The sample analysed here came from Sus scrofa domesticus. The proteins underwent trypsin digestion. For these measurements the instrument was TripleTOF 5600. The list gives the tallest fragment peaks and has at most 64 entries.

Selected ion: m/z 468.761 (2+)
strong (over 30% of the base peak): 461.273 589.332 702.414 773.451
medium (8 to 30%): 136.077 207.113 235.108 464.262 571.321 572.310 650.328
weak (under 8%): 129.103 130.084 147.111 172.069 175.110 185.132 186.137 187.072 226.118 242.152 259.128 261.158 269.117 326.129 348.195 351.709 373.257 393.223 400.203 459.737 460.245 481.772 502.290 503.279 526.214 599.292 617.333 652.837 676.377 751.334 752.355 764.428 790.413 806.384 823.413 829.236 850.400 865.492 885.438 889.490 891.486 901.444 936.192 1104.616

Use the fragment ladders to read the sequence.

The precursor appears at m/z 468.761 with charge 2+; its neutral mass is 935.507 Da.

With water plus a proton (19.018) as the starting point, the y ladder from the C-terminus reads:
y1 147.111: +128.093 = K
y2 261.158: +114.047 = N
y4 461.273: +200.115 = a gap consistent with L/I + S, or T + V
y5 589.332: +128.059 = Q
y6 702.414: +113.082 = L/I
y7 773.451: +71.037 = A
Last y ion to MH+: 163.06 = Y

Reading the b ions from the N-terminus, with a proton (1.007) as the start:
b2 235.108: +234.101 = a gap consistent with A + Y, or F + S, or H + P
b3 348.195: +113.087 = L/I
b? 676.377: +328.182 = a gap, not read here
b? 790.413: +114.036 = N
From the last b ion up to MH+ less water: 128.09 = K

Partial sequence: YALQ<gap 200.115>NK. L is written for L/I.

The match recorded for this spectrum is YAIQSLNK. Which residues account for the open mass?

200.115: SL, 200.116 by calculation
Calculated mass 935.508 Da; observed 935.507 Da.

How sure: 99%
Annotated peaks: 702.414 (y6) | 773.451 (y7) | 589.332 (y5) | 461.273 (y4) | 235.108 (b2) | 136.077 (immonium Y) | 207.113 (a2) | 572.310 (y5-NH3) | 571.321 (y5-H2O) | 348.195 (b3) | 261.158 (y2) | 351.709 (y6²⁺) | 129.103 (y1-H2O) | 460.245 (parent-NH3²⁺) | 147.111 (y1) | 242.152 (IQ internal) | 790.413 (b7) | 676.377 (b6) | 130.084 (y1-NH3)